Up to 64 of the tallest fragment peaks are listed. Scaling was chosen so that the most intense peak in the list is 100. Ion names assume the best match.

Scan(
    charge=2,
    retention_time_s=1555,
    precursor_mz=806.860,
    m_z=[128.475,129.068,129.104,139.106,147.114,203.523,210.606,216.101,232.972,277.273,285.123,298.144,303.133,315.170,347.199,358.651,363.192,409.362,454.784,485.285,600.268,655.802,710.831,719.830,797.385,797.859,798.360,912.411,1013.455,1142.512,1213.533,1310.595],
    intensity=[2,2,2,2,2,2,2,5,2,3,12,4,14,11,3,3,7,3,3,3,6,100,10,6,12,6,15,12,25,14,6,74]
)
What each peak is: y1-H2O at 129.104, y1 at 147.114, internal-SQ at 216.101, b3-H2O at 285.123, internal-PAE at 298.144, b3 at 303.133, y3 at 363.192, b6 at 600.268, y12++ at 655.802, y13-H2O++ at 710.831, y13++ at 719.830, y7 at 797.385, p-H2O++ at 797.859, p-NH3++ at 798.360, y8 at 912.411, y9 at 1013.455, y10 at 1142.512, y11 at 1213.533, y12 at 1310.595
Candidate: SSQPAETDSM[Oxidation]SLSEK
Estimated confidence: 0.99
Could also be: n/a
PTMs: oxidation on M10 | Molecular formula: C63H105N17O30S | Monoisotopic mass: 1611.6934 Da | Intensity explained: 89% | Bonds covered: 9 of 14 | Protein: Zinc finger C3HC-type protein 1 (ZC3HC1, Q86WB0) | Measured neutral mass: 1611.705 Da

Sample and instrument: organism=Homo sapiens. MS/MS fragmentation: HCD.